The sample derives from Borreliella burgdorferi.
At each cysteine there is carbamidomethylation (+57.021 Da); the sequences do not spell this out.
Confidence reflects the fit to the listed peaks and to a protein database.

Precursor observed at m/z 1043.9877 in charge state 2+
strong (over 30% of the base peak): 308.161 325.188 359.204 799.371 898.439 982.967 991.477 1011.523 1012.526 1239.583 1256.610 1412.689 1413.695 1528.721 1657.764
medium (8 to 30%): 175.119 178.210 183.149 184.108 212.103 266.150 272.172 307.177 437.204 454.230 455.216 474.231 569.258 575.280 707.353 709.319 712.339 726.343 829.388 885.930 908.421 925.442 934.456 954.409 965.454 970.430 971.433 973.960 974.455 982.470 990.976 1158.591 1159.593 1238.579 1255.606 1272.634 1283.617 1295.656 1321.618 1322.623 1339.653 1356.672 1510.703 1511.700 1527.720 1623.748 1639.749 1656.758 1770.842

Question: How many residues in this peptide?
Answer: The peptide is 18 residues long.

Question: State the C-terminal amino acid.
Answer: Arginine, R.

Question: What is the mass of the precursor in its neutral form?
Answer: 2085.961 Da = 2 × (m/z − 1.00728).

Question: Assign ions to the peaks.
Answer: 175.119 (y1 +R); 272.172 (y2 +P); 359.204 (y3 +S); 474.231 (y4 +D); 575.280 (y5 +T); 712.339 (y6 +H); 799.371 (y7 +S); 898.439 (y8 +V); 1011.523 (y9 +I); 1158.591 (y10 +F); 1272.634 (y11 +N); 1255.606 (y11-NH3); 1412.689 (y13-CH4SO); 1527.720 (y14-CH4SO); 1656.758 (y15-CH4SO); 455.216 (int PIED); 1012.526 (y9 isotope); 1159.593 (y10 isotope)

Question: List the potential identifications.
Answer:
- [Acetyl]-NPIEDGM[Oxidation]NFIVSHTDSPR: 0.90